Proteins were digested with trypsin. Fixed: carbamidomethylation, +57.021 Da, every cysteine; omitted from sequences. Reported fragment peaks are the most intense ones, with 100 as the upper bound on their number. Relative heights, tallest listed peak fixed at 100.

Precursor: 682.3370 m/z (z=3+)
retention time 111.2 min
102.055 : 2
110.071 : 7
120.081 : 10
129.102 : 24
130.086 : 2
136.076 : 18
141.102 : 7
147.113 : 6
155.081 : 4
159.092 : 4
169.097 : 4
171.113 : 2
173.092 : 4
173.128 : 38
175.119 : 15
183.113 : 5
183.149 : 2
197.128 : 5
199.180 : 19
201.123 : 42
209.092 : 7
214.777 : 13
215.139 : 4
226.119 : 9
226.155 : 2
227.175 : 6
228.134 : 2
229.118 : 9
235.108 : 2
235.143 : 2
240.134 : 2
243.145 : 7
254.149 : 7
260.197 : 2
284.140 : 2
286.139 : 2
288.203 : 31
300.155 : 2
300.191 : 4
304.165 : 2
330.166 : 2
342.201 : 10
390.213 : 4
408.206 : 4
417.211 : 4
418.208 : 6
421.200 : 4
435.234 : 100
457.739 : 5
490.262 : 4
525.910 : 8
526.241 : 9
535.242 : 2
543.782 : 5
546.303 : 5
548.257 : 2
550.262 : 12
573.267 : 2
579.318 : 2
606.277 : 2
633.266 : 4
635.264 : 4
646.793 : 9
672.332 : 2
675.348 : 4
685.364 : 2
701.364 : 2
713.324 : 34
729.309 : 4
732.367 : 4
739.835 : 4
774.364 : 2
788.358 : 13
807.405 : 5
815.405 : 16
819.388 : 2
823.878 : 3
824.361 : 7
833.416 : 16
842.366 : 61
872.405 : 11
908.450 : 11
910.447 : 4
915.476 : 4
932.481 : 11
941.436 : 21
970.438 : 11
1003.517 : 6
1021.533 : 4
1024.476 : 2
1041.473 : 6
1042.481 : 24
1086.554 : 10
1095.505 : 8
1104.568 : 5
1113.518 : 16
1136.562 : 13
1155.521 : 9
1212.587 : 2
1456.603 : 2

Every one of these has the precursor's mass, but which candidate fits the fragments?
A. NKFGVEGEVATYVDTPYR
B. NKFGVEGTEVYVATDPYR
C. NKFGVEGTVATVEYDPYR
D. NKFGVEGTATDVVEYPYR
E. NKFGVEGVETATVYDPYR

Select C (NKFGVEGTVATVEYDPYR).

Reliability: near certain
Identified fragments: imm(E) at 102.055 | imm(F) at 120.081 | imm(Y) at 136.076 | AT-H2O internal at 155.081 | VA internal at 171.113 | AT internal at 173.092 | TV-CO internal at 173.128 | y1 at 175.119 | TV-H2O internal at 183.113 | TV internal at 201.123 | b2-NH3 at 226.119 | VE internal at 229.118 | b2 at 243.145 | GVE internal at 286.139 | FGV internal at 304.165 | TVE internal at 330.166 | b3 at 390.213 | b8-H2O++ at 408.206 | b8++ at 417.211 | y3-NH3 at 418.208 | y3 at 435.234 | b9-H2O++ at 457.739 | b11-H2O++ at 543.782 | b5 at 546.303 | y9-H2O++ at 548.257 | y4 at 550.262 | b6 at 675.348 | y5 at 713.324 | b7 at 732.367 | b8-H2O at 815.405 | y15-H2O++ at 819.388 | y6-H2O at 824.361 | b8 at 833.416 | y6 at 842.366 | b9 at 932.481 | y7 at 941.436 | b10 at 1003.517 | y8-H2O at 1024.476 | y8 at 1042.481 | b11-H2O at 1086.554 | y9-H2O at 1095.505 | b11 at 1104.568 | y9 at 1113.518 | y10 at 1212.587